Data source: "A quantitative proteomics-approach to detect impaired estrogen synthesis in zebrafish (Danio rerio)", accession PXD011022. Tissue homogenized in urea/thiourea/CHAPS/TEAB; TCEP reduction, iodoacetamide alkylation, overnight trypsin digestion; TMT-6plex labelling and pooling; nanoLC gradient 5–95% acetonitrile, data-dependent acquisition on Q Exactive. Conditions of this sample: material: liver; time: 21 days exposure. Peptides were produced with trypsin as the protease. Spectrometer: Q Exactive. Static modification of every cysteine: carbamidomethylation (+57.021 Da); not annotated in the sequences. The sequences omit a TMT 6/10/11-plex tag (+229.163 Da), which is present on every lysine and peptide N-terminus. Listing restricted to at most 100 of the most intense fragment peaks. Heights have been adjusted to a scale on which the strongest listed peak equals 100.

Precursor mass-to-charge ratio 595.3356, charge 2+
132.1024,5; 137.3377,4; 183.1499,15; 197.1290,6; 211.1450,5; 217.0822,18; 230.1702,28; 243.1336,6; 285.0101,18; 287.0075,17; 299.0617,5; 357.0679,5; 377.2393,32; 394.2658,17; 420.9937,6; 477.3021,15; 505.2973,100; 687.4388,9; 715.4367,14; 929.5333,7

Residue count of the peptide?
8 amino acid residues.

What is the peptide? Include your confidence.
FQPIVDEL (prob. 0.99)

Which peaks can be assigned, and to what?
b(2) at 505.2973 | b(1) at 377.2393 | whole tag at 230.1702 | a(2) at 477.3021 | int PI-28 at 183.1499 | b(4) at 715.4367 | a(4) at 687.4388 | b(6) at 929.5333 | y(2)-18 at 243.1336 | int PI at 211.1450 | y(1) at 132.1024

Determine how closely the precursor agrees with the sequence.
Against the calculated m/z of 595.3369, the error is -2.3 ppm.

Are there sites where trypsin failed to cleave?
It has none.

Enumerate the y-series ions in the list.
y1.

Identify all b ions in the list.
b1, b2, b4 and b6.